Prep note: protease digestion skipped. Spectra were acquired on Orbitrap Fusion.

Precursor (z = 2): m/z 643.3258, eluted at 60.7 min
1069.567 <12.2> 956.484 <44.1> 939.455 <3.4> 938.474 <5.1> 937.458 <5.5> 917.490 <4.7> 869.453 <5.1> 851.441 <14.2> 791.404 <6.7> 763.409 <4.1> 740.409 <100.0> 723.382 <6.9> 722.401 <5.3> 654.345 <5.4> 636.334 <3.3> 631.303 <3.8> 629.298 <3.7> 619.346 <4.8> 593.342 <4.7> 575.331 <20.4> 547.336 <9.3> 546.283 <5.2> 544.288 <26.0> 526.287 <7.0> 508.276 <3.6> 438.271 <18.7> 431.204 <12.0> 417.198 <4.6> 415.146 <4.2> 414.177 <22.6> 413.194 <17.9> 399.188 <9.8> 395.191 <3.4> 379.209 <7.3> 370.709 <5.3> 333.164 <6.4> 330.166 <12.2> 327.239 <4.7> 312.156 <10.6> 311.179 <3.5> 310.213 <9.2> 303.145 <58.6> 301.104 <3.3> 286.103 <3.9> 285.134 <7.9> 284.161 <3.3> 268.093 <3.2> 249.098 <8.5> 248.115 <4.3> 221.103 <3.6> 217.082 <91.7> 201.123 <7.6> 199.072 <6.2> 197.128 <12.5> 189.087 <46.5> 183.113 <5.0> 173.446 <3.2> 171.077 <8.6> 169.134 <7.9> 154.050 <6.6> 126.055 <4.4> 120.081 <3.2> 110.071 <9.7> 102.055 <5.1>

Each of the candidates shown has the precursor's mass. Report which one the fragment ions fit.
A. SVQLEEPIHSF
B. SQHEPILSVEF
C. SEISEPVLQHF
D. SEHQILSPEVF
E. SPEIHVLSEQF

C, sequence SEISEPVLQHF.

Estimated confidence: high
Assignments: y2 303.145; y3 431.204; y4 544.288; y6 740.409; y6(2+) 370.709; y7 869.453; y8 956.484; y9 1069.567; b2 217.082; b3 330.166; b4 417.198; y2-H2O 285.134; y3-H2O 413.194; y3-NH3 414.177; y6-NH3 723.382; y7-H2O 851.441; y8-H2O 938.474; y8-NH3 939.455; y9-H2O(2+) 526.287; b2-H2O 199.072; b3-H2O 312.156; b4-H2O 399.188; a2 189.087; internal-PV-CO 169.134; internal-IS-H2O 183.113; internal-PV 197.128; internal-IS 201.123; internal-PVL 310.213; internal-LQH 379.209; internal-PVLQ 438.271; internal-PVLQH 575.331; immonium E 102.055; immonium H 110.071; immonium F 120.081